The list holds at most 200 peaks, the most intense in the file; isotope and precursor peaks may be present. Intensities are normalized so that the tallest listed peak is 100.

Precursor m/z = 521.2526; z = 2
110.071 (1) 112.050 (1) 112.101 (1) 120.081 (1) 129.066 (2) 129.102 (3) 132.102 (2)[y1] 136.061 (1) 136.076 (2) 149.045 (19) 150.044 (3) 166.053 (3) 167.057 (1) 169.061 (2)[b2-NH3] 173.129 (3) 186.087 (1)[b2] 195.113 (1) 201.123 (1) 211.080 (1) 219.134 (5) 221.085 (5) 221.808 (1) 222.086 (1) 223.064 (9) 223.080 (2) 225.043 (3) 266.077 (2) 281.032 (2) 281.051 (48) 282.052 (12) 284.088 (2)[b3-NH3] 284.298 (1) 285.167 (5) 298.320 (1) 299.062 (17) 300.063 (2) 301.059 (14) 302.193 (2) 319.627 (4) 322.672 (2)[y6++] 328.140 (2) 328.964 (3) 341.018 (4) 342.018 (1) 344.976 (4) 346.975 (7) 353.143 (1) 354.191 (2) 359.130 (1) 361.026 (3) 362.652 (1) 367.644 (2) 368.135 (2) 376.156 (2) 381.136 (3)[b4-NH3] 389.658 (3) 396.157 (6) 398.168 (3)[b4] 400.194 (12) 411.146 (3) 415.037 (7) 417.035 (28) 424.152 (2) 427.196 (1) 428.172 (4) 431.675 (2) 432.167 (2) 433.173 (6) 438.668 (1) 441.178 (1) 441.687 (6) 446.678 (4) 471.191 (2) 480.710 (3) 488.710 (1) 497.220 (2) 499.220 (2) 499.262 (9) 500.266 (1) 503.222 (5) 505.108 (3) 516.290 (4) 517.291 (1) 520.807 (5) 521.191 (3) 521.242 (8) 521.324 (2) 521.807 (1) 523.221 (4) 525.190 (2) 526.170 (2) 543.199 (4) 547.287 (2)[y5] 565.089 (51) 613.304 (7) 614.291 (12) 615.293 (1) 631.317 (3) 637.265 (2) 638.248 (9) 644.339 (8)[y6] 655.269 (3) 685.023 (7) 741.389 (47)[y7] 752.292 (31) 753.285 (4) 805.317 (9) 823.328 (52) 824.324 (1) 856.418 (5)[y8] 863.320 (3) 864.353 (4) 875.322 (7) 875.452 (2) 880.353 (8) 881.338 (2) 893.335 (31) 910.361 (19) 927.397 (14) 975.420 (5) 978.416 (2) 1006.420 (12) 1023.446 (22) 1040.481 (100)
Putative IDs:
- GQDPPSGDRL (90%)
Molecular formula: C42H68N14O17; Mass error: +1.9 ppm; Share of listed intensity explained: 9%; Backbone bonds with an ion: 5 of 9; Source protein: Major facilitator superfamily domain-containing protein 10 (MFSD10, Q14728); Position in protein: 260-269; Protein's organism: Homo sapiens

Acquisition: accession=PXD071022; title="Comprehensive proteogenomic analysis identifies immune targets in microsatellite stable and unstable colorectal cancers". The sample comes from Homo sapiens. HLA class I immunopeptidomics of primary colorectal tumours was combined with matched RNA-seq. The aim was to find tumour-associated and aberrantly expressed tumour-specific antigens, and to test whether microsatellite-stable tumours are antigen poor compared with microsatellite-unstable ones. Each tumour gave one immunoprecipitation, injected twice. Sample details: material: primary tumor tissue (colon); clinical group: mucinous adenocarcinoma; extract: HLA class I peptides (W6/32 immunoprecipitation). Enzyme: none (no digestion step). Instrument = Orbitrap Ascend.